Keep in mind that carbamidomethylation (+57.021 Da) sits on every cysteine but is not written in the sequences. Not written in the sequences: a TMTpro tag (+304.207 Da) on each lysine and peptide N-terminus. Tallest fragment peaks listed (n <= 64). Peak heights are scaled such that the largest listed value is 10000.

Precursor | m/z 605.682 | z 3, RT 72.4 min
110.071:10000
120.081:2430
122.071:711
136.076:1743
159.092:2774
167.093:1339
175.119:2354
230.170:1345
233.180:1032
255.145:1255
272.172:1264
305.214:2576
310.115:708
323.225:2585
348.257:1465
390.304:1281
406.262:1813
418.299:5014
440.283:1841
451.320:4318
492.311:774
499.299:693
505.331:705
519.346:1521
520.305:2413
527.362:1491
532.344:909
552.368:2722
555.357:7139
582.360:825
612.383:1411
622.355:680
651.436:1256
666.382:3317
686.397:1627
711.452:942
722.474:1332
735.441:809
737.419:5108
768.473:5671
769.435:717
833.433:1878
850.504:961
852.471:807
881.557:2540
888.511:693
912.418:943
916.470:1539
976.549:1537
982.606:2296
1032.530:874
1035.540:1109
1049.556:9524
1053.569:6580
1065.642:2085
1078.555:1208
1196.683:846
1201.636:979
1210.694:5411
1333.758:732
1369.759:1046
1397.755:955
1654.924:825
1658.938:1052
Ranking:
1. IHMM(+15.99)TLGVLNLPR: 98%
Modifications: oxidation on M4 | Theoretical neutral mass: 1814.0231 Da | Matched intensity: 40% | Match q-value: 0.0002 | Organism: Rattus norvegicus | Measured neutral mass: 1814.024 Da
Annotated peaks:
- immonium H, 110.071
- y1, 175.119
- y2-17, 255.145
- y2, 272.172
- whole tag, 305.214
- a1, 390.304
- b1, 418.299
- y4, 499.299
- a2, 527.362
- b2, 555.357
- y5, 612.383
- b3, 686.397
- y6, 711.452
- y7, 768.473
- b4-64, 769.435
- b4, 833.433
- y8, 881.557
- b5-18, 916.470
- y9, 982.606
- y10-64, 1065.642
- y11-64, 1196.683

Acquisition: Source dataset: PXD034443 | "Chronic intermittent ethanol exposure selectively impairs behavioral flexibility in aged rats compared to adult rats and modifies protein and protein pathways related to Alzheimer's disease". Sample origin: Rattus norvegicus. Sample details: material: hippocampus; time: aged (70 weeks old at start); tmt mix: ethanol gavage and water gavage rats; fraction: 20. Protease: trypsin. Acquisition instrument: Q Exactive HF.